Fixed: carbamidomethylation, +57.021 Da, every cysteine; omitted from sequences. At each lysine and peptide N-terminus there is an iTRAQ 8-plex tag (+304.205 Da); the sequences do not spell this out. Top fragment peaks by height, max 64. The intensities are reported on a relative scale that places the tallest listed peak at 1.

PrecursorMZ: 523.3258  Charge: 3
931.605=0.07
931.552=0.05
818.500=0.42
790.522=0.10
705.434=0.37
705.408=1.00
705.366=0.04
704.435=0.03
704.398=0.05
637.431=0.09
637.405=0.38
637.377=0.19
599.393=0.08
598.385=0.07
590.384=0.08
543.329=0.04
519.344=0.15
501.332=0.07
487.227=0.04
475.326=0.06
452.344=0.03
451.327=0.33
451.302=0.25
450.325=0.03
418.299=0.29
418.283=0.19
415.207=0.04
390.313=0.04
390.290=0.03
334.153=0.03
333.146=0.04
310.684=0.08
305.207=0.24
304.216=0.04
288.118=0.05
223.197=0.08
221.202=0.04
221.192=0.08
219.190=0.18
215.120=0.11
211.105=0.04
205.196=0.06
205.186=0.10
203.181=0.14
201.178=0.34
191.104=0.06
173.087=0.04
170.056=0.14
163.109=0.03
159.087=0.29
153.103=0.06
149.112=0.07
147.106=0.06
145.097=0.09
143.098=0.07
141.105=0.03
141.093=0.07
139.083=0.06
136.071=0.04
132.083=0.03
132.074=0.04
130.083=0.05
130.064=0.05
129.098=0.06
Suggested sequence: LTADLIWK
P(correct): 99%
Modifications: only the fixed ones | Elemental formula: C60[13C]14H122N16[15N]2O18 | Monoisotopic mass: 1566.9595 Da | Share of listed intensity explained: 37% | Bonds covered: 7 of 7 | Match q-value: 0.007 | Order not shown by the fragments: none
Fragment annotation: 705.408 b4; 818.500 b5; 637.405 y2; 451.327 y1; 418.299 b1; 519.344 b2; 310.684 y2-NH3++; 590.384 b3; 501.332 b2-H2O; 288.118 internal TAD

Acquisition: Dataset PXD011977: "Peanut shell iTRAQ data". Sample origin: Arachis hypogaea. The sample: run type: fraction series; material: shell; extract: high-pH reversed-phase peptide fraction; itraq channels: mixed treatment conditions. Digestion of the proteins employed trypsin. Recorded on TripleTOF 5600.